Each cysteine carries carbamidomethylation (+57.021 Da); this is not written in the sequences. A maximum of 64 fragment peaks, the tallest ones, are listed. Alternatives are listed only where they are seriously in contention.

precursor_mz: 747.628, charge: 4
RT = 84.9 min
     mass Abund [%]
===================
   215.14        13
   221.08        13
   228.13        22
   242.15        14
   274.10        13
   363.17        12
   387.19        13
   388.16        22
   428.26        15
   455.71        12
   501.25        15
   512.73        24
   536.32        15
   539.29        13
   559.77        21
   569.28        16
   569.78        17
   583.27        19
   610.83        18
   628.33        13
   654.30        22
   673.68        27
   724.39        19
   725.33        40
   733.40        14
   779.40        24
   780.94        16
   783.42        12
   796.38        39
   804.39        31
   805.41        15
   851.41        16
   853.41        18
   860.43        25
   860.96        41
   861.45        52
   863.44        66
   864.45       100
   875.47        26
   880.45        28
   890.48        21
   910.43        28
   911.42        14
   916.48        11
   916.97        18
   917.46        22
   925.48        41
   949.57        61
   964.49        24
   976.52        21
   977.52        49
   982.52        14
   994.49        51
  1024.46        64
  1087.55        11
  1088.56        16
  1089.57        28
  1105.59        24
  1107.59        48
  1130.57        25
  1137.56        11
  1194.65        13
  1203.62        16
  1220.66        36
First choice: TCLHAAAAGGNLECLNLLLNTGADFNKK via the M+1 peak - 0.90
Modifications: only the fixed ones; Explained intensity: 52%; Cleavages seen: 17 of 27; Source protein: Serine/threonine-protein phosphatase 6 regulatory ankyrin repeat subunit A (ANKRD28, O15084); Measured neutral mass: 2986.483 Da (M+1 peak)
What each peak is: int NL 228.13 | b(7)++ 363.17 | b(10)++ 455.71 | int CLNL 501.25 | b(11)++ 512.73 | y(4) 536.32 | b(12)++ 569.28 | b(12)++ M+1 569.78 | b(5) 583.27 | y(11)++ 610.83 | b(6) 654.30 | y(13)++ 724.39 | b(7) 725.33 | y(7) 779.40 | y(14)++ 780.94 | b(8) 796.38 | b(9) 853.41 | y(15)++ 860.96 | y(15)++ M+1 861.45 | y(8) 880.45 | b(10) 910.43 | y(16)-H2O++ 916.48 | y(16)-NH3++ 916.97 | y(16)++ 925.48 | y(9) 994.49 | b(11) 1024.46 | y(20)-NH3++ 1087.55 | y(10)-H2O 1089.57 | y(10) 1107.59 | b(12) 1137.56 | y(11)-NH3 1203.62 | y(11) 1220.66

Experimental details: Taxonomy: Homo sapiens. The sample: strain: NB4; material: cells; medium: RPMI-1640; method: label-free nanoLC-MS/MS, Q Exactive, Top10 HCD. The protein sample was treated with trypsin for digestion. Peptide fragmentation: HCD.